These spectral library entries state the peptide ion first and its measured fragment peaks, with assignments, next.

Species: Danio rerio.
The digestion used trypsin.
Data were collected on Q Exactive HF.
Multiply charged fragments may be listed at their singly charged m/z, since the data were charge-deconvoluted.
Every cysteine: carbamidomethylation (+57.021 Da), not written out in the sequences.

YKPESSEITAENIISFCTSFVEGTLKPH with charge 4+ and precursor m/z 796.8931
227.176   6% = internal II; 228.135   10% = internal NI; 233.164   7%; 235.116   16%
235.145   7%; 244.094   8% = internal EN; 253.130   48% = y(2); 263.104   7%
277.119   7%; 292.166   23% = b(2); 315.131   7% = internal AEN; 318.182   7% = y(6)-NH3^2
325.189   10%; 381.224   13% = y(3); 390.205   10%; 416.181   6% = internal TAEN
509.246   6% = b(9)-H2O^2; 512.200   7%; 530.208   9% = internal PESSE; 618.287   5% = b(11)^2
619.291   6%; 643.301   16%; 652.382   29% = y(6); 706.443   7%
763.387   6%; 780.388   8%; 781.423   35% = y(7); 787.435   8%
804.391   11%; 821.369   17% = b(7); 850.436   5%; 871.454   17%
880.496   27% = y(8); 924.471   10%; 934.456   27% = b(8); 942.984   9%
943.471   12%; 950.483   7%; 951.475   12%; 975.464   6%
1017.497   12% = b(9)-H2O; 1023.547   6%; 1027.552   24% = y(9); 1035.504   23% = b(9)
1051.547   15%; 1052.529   16%; 1106.536   13% = b(10); 1114.589   27% = y(10)
1124.575   7%; 1149.546   18%; 1171.541   13%; 1183.570   6%
1215.634   30% = y(11); 1215.649   6%; 1235.579   20% = b(11); 1349.626   49% = b(12)
1375.668   43% = y(12); 1385.682   12%; 1522.748   29% = y(13); 1591.810   24%
1609.762   14% = y(14); 1609.774   96%; 1722.860   100% = y(15); 1950.964   13%
How sure: almost certain, 99%

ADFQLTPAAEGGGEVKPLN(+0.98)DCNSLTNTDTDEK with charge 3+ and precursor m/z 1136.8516
276.133   16% = internal FQ; 334.142   6% = b(3); 351.166   4%; 369.177   2% = internal PAAE
389.219   2% = internal FQL; 391.164   5% = internal DFQ; 401.204   2%; 444.187   3% = b(4)-H2O
462.201   9% = b(4); 490.265   2% = internal FQLT; 492.230   8% = y(4); 504.246   2% = internal DFQL
512.238   4%; 530.262   4%; 545.236   2%; 547.284   3% = a(5)
558.261   4% = b(5)-NH3; 563.245   3%; 575.283   10% = b(5); 607.255   2% = y(5)
631.311   2%; 658.315   11% = b(6)-H2O; 669.284   5%; 676.331   13% = b(6)
708.307   3% = y(6); 768.354   9%; 822.344   4% = y(7); 869.401   3%
896.451   9%; 923.397   7% = y(8); 998.488   12%; 1106.585   4%
1123.505   2% = y(10); 1124.531   2%; 1207.624   2%; 1221.609   7%
1237.545   2% = y(11); 1274.688   3%; 1336.619   4%; 1358.132   3% = y(26)-H2O^2
1397.576   7% = y(12); 1512.618   13% = y(13); 1514.603   3%; 1610.662   2%
1627.637   5% = y(14); 1687.787   5%; 1837.790   10% = y(16); 1839.749   5%
1965.850   2%; 1965.874   2% = y(17); 2167.046   5%; 2271.070   12%
2365.068   8% = y(22); 2366.031   4%; 2458.062   7%; 2494.076   7% = y(23)
2565.113   3% = y(24); 2636.159   5% = y(25); 2689.206   2%; 2716.191   12% = y(26)-NH3
2733.205   100% = y(26); 2817.224   3% = y(27)-NH3; 2834.251   38% = y(27); 2947.338   16% = y(28)
How sure: almost certain, 99%